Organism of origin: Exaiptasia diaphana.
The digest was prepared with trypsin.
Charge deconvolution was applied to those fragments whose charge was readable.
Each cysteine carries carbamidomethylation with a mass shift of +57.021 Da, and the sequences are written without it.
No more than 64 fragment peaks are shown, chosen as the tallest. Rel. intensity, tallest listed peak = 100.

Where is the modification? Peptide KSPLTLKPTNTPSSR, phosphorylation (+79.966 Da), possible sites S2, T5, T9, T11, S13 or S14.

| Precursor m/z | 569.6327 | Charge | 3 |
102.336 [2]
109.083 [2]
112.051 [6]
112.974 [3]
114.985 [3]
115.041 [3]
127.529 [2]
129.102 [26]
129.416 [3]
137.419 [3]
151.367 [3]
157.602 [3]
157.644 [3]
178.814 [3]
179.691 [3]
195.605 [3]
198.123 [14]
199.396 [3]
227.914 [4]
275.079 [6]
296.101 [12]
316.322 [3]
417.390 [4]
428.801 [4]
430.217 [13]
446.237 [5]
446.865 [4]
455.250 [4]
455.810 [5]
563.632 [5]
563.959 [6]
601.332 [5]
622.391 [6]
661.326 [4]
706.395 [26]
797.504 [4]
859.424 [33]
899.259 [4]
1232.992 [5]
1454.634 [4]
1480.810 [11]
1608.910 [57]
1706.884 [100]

The location is S2: KS(+79.97)PLTLKPTNTPSSR. b2 at 296.101, y11++ at 601.332 and y13++ at 706.395 can be matched with the modification on S2, but not with it on T5. Ion evidence (y8++ at 430.217, y13++ at 706.395 and y8 at 859.424) fits S2, not T9. The ions y8++ at 430.217, y13++ at 706.395 and y8 at 859.424 fit S2 and not T11.

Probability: 0.99
Peak annotations: b2-H3PO4 = 198.123, b2 = 296.101, y8++ = 430.217, y4 = 446.237, prec-H2O+++ = 563.632, prec-NH3+++ = 563.959, y11++ = 601.332, b6-H3PO4 = 622.391, y6 = 661.326, y13++ = 706.395, y8 = 859.424, y14-H3PO4 = 1480.810, prec = 1706.884